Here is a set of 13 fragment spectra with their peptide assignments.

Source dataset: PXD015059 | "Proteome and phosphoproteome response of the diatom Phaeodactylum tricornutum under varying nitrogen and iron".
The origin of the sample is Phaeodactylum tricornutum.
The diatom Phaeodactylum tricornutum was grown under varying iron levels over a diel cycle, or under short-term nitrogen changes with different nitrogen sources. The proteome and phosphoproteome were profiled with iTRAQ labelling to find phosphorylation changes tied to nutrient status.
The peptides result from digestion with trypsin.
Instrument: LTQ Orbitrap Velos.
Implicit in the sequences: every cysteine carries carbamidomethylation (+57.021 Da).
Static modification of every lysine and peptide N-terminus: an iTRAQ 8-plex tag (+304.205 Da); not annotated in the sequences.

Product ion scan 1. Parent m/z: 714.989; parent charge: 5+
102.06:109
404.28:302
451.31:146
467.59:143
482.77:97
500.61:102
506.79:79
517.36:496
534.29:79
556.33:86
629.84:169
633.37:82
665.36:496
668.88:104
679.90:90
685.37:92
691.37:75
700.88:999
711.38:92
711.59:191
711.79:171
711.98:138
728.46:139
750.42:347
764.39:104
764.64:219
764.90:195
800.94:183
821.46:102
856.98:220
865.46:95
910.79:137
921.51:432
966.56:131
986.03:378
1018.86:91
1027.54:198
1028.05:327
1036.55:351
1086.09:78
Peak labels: 451.31 [y1 +K] | 506.79 [y6 2+] | 556.33 [y7 2+ +V] | 629.84 [y8 2+ +M(ox)] | 665.36 [y9 2+ +A] | 700.88 [y10 2+ +A] | 467.59 [y10 3+] | 750.42 [y11 2+ +V] | 500.61 [y11 3+] | 800.94 [y12 2+ +T] | 534.29 [y12 3+] | 865.46 [y13 2+ +E] | 910.79 [y22 3+] | 1018.86 [y25 3+ +PNL] | 404.28 [b1 +V] | 517.36 [b2 +I] | 728.46 [b4 +PN] | 679.90 [b9 2+] | 821.46 [b12 2+ +PAD] | 856.98 [b13 2+ +A] | 921.51 [b14 2+ +E] | 986.03 [b15 2+ +E] | 1036.55 [b16 2+ +T] | 1086.09 [b17 2+ +V] | 633.37 [y9-CH4SO 2+] | 668.88 [y10-CH4SO 2+] | 1027.54 [b16-H2O 2+] | 1028.05 [b16-NH3 2+] | 711.38 [p-H2O 5+] | 711.59 [p-NH3 5+] | 102.06 [imm E] | 711.79 [p-NH3 5+ isotope] | 711.98 [p-NH3 5+ 2nd isotope]
ID: VIPNLDVFRPADAEETVAAM(ox)VHSVTHK
Reliability: secure

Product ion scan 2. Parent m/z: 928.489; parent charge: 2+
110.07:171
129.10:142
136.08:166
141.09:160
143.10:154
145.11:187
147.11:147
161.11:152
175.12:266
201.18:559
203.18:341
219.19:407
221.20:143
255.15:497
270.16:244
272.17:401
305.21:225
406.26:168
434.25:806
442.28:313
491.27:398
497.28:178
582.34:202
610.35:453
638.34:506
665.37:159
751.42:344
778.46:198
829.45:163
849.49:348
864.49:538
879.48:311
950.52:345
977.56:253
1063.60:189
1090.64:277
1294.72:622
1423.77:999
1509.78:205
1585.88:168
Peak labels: 175.12 [y1 +R] | 272.17 [y2 +P] | 442.28 [y4 +GL] | 434.25 [b1 +E] | 491.27 [b2 +G] | 638.34 [b3 +F] | 751.42 [b4 +L] | 879.48 [b5 +Q] | 950.52 [b6 +A] | 1063.60 [b7 +L] | 255.15 [y2-NH3] | 406.26 [a1] | 610.35 [a3] | 305.21 [cleaved tag]
ID: EGFLQALM(ox)GM(ox)GLPR
Reliability: secure

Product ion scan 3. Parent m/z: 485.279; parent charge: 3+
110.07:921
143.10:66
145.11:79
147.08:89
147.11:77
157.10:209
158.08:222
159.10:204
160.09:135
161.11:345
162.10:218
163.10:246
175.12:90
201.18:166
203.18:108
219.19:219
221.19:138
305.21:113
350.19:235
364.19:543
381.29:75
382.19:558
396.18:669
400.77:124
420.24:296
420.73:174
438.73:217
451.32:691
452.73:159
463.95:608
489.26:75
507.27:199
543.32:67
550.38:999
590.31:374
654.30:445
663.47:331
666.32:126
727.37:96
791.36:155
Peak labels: 451.32 [y1 +K] | 550.38 [y2 +V] | 663.47 [y3 +L] | 400.77 [y4 2+ +H] | 420.24 [b1 +D] | 507.27 [b2 +S] | 654.30 [b3 +M(ox)] | 791.36 [b4 +H] | 396.18 [b4 2+] | 452.73 [b5 2+ +L] | 489.26 [b2-H2O] | 590.31 [b3-CH4SO] | 727.37 [b4-CH4SO] | 463.95 [p-CH4SO 3+] | 110.07 [imm H] | 305.21 [cleaved tag]
ID: DSM(ox)HLVK
Reliability: secure

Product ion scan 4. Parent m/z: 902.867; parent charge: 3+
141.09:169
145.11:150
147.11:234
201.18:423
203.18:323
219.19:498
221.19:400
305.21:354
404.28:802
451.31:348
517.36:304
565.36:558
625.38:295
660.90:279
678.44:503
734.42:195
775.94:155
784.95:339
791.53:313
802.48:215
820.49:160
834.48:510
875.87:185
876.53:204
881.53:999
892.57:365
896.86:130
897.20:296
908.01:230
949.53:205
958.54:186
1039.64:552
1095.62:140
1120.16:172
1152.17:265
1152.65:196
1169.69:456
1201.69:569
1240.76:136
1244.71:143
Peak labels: 451.31 [y1 +K] | 565.36 [y2 +N] | 678.44 [y3 +L] | 791.53 [y4 +L] | 892.57 [y5 +T] | 1039.64 [y6 +F] | 1095.62 [y14 2+] | 1152.17 [y15 2+ +I] | 404.28 [b1 +V] | 517.36 [b2 +I] | 625.38 [b6 2+] | 660.90 [b7 2+ +A] | 734.42 [b8 2+ +M(ox)] | 784.95 [b9 2+ +T] | 834.48 [b10 2+ +V] | 908.01 [b11 2+ +F] | 958.54 [b12 2+ +T] | 1120.16 [y15-CH4SO 2+] | 775.94 [b9-H2O 2+] | 949.53 [b12-H2O 2+] | 881.53 [p-CH4SO 3+] | 896.86 [p-H2O 3+] | 897.20 [p-NH3 3+]
ID: VIGKNEAM(ox)TVFTLLNK
Reliability: secure

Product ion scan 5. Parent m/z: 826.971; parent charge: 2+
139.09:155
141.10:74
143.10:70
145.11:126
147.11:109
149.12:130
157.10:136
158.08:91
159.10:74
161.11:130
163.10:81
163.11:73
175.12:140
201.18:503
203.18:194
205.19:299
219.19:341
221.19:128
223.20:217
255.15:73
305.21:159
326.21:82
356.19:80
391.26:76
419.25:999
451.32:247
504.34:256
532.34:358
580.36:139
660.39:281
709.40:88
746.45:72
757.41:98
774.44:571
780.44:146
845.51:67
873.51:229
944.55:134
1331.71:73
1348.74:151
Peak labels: 451.32 [y1 +K] | 580.36 [y2 +E] | 709.40 [y3 +E] | 780.44 [y4 +A] | 419.25 [b1 +N] | 532.34 [b2 +L] | 660.39 [b3 +Q] | 774.44 [b4 +N] | 873.51 [b5 +V] | 944.55 [b6 +A] | 757.41 [b4-NH3] | 391.26 [a1] | 504.34 [a2] | 845.51 [a5] | 356.19 [int. LQN]
ID: NLQNVAEEK
Reliability: secure

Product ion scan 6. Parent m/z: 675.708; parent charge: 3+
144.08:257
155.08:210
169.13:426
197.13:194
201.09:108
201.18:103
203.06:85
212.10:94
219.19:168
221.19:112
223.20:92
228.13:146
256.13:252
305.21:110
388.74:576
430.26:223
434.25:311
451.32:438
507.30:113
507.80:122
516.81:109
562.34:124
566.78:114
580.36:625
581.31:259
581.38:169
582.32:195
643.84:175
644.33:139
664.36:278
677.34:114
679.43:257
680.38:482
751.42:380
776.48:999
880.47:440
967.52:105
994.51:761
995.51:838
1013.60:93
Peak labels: 451.32 [y1 +K] | 580.36 [y2 +E] | 679.43 [y3 +V] | 776.48 [y4 +P] | 388.74 [y4 2+] | 434.25 [b1 +E] | 680.38 [b3 +FV] | 751.42 [b4 +A] | 880.47 [b5 +E] | 994.51 [b6 +N] | 562.34 [y2-H2O] | 430.26 [y5-H2O 2+] | 1013.60 [y7-H2O] | 507.30 [y7-H2O 2+] | 664.36 [y10-H2O 2+] | 155.08 [int. PG] | 169.13 [int. PV-CO] | 197.13 [int. PV] | 201.09 [int. AE] | 212.10 [int. NP] | 256.13 [int. PGT] | 305.21 [cleaved tag] | 507.80 [y7-H2O 2+ isotope] | 995.51 [b6 isotope]
ID: EFVAENPGTPVEK
Reliability: secure

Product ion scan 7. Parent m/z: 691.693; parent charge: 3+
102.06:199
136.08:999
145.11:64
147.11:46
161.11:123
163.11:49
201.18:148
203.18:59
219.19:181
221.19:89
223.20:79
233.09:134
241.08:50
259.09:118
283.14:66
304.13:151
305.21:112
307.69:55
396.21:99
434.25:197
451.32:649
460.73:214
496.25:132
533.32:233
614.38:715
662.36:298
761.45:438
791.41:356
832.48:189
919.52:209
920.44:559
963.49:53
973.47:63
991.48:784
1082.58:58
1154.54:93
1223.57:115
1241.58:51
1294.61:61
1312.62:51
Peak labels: 451.32 [y1 +K] | 614.38 [y2 +Y] | 307.69 [y2 2+] | 761.45 [y3 +F] | 832.48 [y4 +A] | 919.52 [y5 +S] | 1082.58 [y6 +Y] | 434.25 [b1 +E] | 533.32 [b2 +V] | 662.36 [b3 +E] | 791.41 [b4 +E] | 920.44 [b5 +E] | 991.48 [b6 +A] | 1154.54 [b7 +Y] | 1241.58 [b8 +S] | 1312.62 [b9 +A] | 973.47 [b6-H2O] | 1223.57 [b8-H2O] | 1294.61 [b9-H2O] | 963.49 [a6] | 241.08 [int. EE-H2O] | 259.09 [int. EE] | 102.06 [imm E] | 136.08 [imm Y] | 305.21 [cleaved tag]
ID: EVEEEAYSAFYK
Reliability: secure

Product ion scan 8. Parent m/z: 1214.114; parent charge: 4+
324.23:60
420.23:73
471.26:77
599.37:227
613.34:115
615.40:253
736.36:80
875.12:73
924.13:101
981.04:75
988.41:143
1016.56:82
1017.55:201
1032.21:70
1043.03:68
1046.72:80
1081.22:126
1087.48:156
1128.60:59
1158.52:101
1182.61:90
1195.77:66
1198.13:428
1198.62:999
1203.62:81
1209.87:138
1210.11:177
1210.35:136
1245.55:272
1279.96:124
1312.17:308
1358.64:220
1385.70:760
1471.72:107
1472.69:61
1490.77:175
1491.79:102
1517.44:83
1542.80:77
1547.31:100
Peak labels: 988.41 [y8] | 1087.48 [y9 +V] | 1158.52 [y10 +A] | 1245.55 [y11 +S] | 1358.64 [y12 +I] | 1471.72 [y13 +I] | 736.36 [y13 2+] | 420.23 [b1 +D] | 1017.55 [b7] | 981.04 [b13 2+] | 1016.56 [b14 2+ +A] | 1312.17 [b20 2+] | 1385.70 [b21 2+ +F] | 1490.77 [b23 2+ +PI] | 1547.31 [b24 2+ +I] | 1209.87 [p-NH3 4+] | 324.23 [int. PII] | 471.26 [int. PIIM(ox)] | 1210.11 [p-NH3 4+ isotope]
ID: DGVNVLDPDDLAKASGNDFAFPIIM(ox)AAIISAVDEHGDLM(ox)R
Reliability: probable

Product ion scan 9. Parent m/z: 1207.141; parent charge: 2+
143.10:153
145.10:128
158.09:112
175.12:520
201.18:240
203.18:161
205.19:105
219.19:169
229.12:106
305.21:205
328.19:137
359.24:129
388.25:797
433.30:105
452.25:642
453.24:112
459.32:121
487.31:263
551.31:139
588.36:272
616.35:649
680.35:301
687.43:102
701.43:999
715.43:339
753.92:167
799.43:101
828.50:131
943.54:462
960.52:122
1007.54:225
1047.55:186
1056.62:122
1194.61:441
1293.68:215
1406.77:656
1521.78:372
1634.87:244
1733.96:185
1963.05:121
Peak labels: 175.12 [y1 +R] | 359.24 [y3 +AI] | 588.36 [y5 +TQ] | 701.43 [y6 +L] | 960.52 [y9 +SGD] | 1047.55 [y10 +S] | 1194.61 [y11 +F] | 1293.68 [y12 +V] | 1406.77 [y13 +L] | 1521.78 [y14 +D] | 1634.87 [y15 +L] | 1733.96 [y16 +V] | 452.25 [b1 +M(ox)] | 551.31 [b2 +V] | 680.35 [b3 +E] | 1007.54 [b6 +VLD] | 158.09 [y1-NH3] | 799.43 [y7-NH3] | 487.31 [b2-CH4SO] | 715.43 [b4-CH4SO] | 943.54 [b6-CH4SO] | 1056.62 [b7-CH4SO] | 229.12 [int. VE] | 328.19 [int. VEV] | 305.21 [cleaved tag]
ID: M(ox)VEVLDLVFSSGDLTQAIR
Reliability: secure

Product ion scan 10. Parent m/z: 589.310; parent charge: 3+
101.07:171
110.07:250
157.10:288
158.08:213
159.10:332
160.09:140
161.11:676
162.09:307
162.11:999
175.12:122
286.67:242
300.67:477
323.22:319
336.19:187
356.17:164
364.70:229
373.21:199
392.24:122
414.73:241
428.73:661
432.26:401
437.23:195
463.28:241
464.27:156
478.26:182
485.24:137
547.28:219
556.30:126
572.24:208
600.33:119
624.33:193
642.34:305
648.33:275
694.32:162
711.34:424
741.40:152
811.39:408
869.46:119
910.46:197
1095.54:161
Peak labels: 175.12 [y1 +R] | 432.26 [y4 +SAV] | 547.28 [y5 +D] | 648.33 [y6 +T] | 811.39 [y7 +Y] | 910.46 [y8 +V] | 1095.54 [y10 +GQ] | 463.28 [b2 +TG] | 600.33 [b3 +H] | 300.67 [b3 2+] | 336.19 [b4 2+ +A] | 364.70 [b5 2+ +G] | 428.73 [b6 2+ +Q] | 478.26 [b7 2+ +V] | 711.34 [b11 2+] | 101.07 [imm Q] | 110.07 [imm H]
ID: TGHAGQVYTDSAVR
Reliability: secure

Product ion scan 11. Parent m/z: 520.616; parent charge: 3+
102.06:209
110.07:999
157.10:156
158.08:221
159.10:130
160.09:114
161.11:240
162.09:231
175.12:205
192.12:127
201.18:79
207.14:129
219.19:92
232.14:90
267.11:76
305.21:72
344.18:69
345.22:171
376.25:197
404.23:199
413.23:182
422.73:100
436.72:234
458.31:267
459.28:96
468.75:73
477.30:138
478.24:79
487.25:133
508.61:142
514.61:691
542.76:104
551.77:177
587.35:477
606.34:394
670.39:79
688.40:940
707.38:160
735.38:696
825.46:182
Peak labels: 175.12 [y1 +R] | 232.14 [y2 +G] | 345.22 [y3 +L] | 458.31 [y4 +I] | 587.35 [y5 +E] | 688.40 [y6 +T] | 825.46 [y7 +H] | 413.23 [y7 2+] | 376.25 [b1 +A] | 477.30 [b2 +T] | 606.34 [b3 +E] | 735.38 [b4 +E] | 436.72 [b5 2+ +H] | 487.25 [b6 2+ +T] | 551.77 [b7 2+ +E] | 670.39 [y6-H2O] | 404.23 [y7-H2O 2+] | 468.75 [y8-H2O 2+] | 478.24 [b6-H2O 2+] | 542.76 [b7-H2O 2+] | 707.38 [a4] | 514.61 [p-H2O 3+] | 267.11 [int. EH] | 344.18 [int. TEI] | 102.06 [imm E] | 110.07 [imm H]
ID: ATEEHTEILGR
Reliability: secure

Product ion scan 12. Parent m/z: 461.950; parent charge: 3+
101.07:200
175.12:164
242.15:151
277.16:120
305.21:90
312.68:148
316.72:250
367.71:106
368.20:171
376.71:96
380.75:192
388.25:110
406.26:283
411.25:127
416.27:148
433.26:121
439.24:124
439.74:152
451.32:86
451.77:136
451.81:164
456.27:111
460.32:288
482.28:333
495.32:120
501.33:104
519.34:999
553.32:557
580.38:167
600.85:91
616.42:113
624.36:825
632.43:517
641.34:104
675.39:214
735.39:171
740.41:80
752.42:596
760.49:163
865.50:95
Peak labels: 175.12 [y1 +R] | 411.25 [y3 +HV] | 482.28 [y4 +A] | 553.32 [y5 +A] | 277.16 [y5 2+] | 624.36 [y6 +A] | 312.68 [y6 2+] | 752.42 [y7 +Q] | 376.71 [y7 2+] | 865.50 [y8 +L] | 433.26 [y8 2+] | 406.26 [b1 +T] | 519.34 [b2 +I] | 632.43 [b3 +L] | 760.49 [b4 +Q] | 735.39 [y7-NH3] | 368.20 [y7-NH3 2+] | 501.33 [b2-H2O] | 456.27 [p-NH3 3+] | 242.15 [int. LQ] | 101.07 [imm Q] | 305.21 [cleaved tag]
ID: TILQAAAHVR
Reliability: secure

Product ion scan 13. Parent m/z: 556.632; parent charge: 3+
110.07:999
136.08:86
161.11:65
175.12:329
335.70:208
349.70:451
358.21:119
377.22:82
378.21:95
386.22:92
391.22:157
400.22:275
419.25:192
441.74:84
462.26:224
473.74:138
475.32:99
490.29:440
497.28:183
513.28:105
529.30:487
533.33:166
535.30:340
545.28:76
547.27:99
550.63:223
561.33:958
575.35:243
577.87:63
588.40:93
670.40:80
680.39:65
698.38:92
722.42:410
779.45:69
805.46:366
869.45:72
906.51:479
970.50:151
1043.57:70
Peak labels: 175.12 [y1 +R] | 462.26 [y4 +SSL] | 575.35 [y5 +L] | 722.42 [y6 +F] | 869.45 [y7 +M(ox)] | 970.50 [y8 +T] | 419.25 [b1 +N] | 490.29 [b2 +A] | 561.33 [b3 +A] | 698.38 [b4 +H] | 349.70 [b4 2+] | 400.22 [b5 2+ +T] | 473.74 [b6 2+ +M(ox)] | 547.27 [b7 2+ +F] | 358.21 [y3-NH3] | 805.46 [y7-CH4SO] | 906.51 [y8-CH4SO] | 545.28 [y9-H2O 2+] | 680.39 [b4-H2O] | 391.22 [b5-H2O 2+] | 533.33 [a3] | 535.30 [p-CH4SO 3+] | 550.63 [p-H2O 3+] | 110.07 [imm H]
ID: NAAHTM(ox)FLSSLR
Reliability: secure